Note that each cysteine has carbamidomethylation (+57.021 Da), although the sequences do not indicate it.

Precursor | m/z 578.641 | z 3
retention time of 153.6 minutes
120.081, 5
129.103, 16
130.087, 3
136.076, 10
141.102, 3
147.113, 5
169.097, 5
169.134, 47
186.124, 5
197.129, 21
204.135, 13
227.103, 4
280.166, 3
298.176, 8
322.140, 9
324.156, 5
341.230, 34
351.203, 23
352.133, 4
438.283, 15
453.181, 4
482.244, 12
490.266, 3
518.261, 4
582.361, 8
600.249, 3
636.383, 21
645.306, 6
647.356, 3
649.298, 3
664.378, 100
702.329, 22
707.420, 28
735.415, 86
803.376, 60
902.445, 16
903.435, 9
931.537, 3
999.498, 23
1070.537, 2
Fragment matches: 120.081 -> imm(F) | 129.103 -> y_1-H2O+ | 130.087 -> y_1-NH3+ | 136.076 -> imm(Y) | 141.102 -> internal AP-CO | 147.113 -> y_1+ | 169.097 -> internal AP | 169.134 -> internal PV-CO | 186.124 -> y_2-H2O+ | 197.129 -> internal PV | 204.135 -> y_2+ | 227.103 -> internal PE | 280.166 -> internal PVT-H2O | 298.176 -> internal PVT | 322.140 -> internal TGY | 324.156 -> internal PPE | 341.230 -> b_3+ | 351.203 -> y_3+ | 352.133 -> internal GYM | 438.283 -> b_4+ | 453.181 -> internal TGYM | 482.244 -> y_4+ | 518.261 -> internal PVTGY | 636.383 -> a_6+ | 645.306 -> y_5+ | 647.356 -> b_6-NH3+ | 649.298 -> internal PVTGYM | 664.378 -> b_6+ | 702.329 -> y_6+ | 707.420 -> a_7+ | 735.415 -> b_7+ | 803.376 -> y_7+ | 902.445 -> y_8+ | 931.537 -> b_9+ | 999.498 -> y_9+ | 1070.537 -> y_10+
Leading candidate: RIAPPEAPVTGYMFGK
Estimated confidence: confident
Modified residues: none
Formula: C80H124N20O21S
Backbone bonds with an ion: 12 of 15
Protein: Poly [ADP-ribose] polymerase 1 (PARP1, P09874)

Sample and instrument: The sample was obtained from Homo sapiens. The sample: strain: HEK293T; material: cells; method: Q Exactive, data-dependent MS/MS. Fragment ions were generated by HCD.